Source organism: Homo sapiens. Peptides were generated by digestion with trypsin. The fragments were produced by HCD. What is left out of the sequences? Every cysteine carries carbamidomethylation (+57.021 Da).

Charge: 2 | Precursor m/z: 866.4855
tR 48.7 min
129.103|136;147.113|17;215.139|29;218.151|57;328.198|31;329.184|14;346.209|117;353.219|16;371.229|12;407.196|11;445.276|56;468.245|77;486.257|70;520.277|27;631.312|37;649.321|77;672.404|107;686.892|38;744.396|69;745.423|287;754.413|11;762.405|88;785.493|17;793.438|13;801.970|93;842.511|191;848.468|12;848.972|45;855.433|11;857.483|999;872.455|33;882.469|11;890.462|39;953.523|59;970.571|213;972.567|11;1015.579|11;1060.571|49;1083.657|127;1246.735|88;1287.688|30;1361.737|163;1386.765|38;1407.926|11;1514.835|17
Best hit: EIKN[Deamidated]YIQGINLVQAK, probability 99%
Formula: C78H130N20O24; Precursor mass error: -0.1 ppm; Matched intensity: 92%; Protein: Large ribosomal subunit protein bL12m (MRPL12, P52815); Species: Homo sapiens
Annotation: y(1)-H2O at 129.103; y(1) at 147.113; a(2) at 215.139; y(2) at 218.151; y(3)-H2O at 328.198; y(3)-NH3 at 329.184; y(3) at 346.209; b(3)-H2O at 353.219; b(3) at 371.229; int KN[Deamidated]Y at 407.196; y(4) at 445.276; b(4)-H2O at 468.245; b(4) at 486.257; int IKN[Deamidated]Y at 520.277; b(5)-H2O at 631.312; b(5) at 649.321; y(6) at 672.404; b(6)-H2O at 744.396; y(13)++ at 745.423; b(6) at 762.405; y(7) at 785.493; b(14)++ at 793.438; y(14)++ at 801.970; y(8) at 842.511; precursor-H2O++ at 857.483; b(7)-H2O at 872.455; b(7) at 890.462; y(9) at 970.571; b(9) at 1060.571; y(10) at 1083.657; b(11) at 1287.688; y(12) at 1361.737; b(12) at 1386.765; b(13) at 1514.835